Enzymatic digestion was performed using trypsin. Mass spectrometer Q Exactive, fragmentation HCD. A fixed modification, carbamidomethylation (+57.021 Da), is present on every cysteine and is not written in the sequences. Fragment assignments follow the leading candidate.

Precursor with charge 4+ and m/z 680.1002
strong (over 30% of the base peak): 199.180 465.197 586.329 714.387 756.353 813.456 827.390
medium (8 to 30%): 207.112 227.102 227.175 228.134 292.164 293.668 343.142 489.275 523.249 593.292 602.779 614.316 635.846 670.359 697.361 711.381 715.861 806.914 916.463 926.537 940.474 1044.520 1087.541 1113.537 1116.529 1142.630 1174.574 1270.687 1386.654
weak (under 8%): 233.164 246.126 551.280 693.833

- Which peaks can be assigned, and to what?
  y4 (465.20) | y5 +K (593.29) | y6 +Y (756.35) | y7 +A (827.39) | y8 +I (940.47) | y9 +F (1087.54) | y10 +S (1174.57) | b2 +II (227.18) | b10 (1142.63) | b11 +Q (1270.69) | b11 2+ (635.85) | b12 2+ +C (715.86) | b14-H2O 2+ (806.91) | a2 (199.18) | int PE (227.10) | int QV (228.13) | int YK (292.16)

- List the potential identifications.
  IIGFDNVRQVQCISFIAYKPEGY (prob. 0.99)

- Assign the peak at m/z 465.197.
  m/z 465.197 is assigned as y4, that is, the last 4 residues (PEGY), charge 1+.

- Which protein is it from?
  Ribulose bisphosphate carboxylase small subunit, chloroplastic 1 (RBCS1, P69250, Nicotiana sylvestris), residues 158 to 180 (not unique: other genes encoding it, 10).

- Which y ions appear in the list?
  y4, y5, y6, y7, y8, y9 and y10.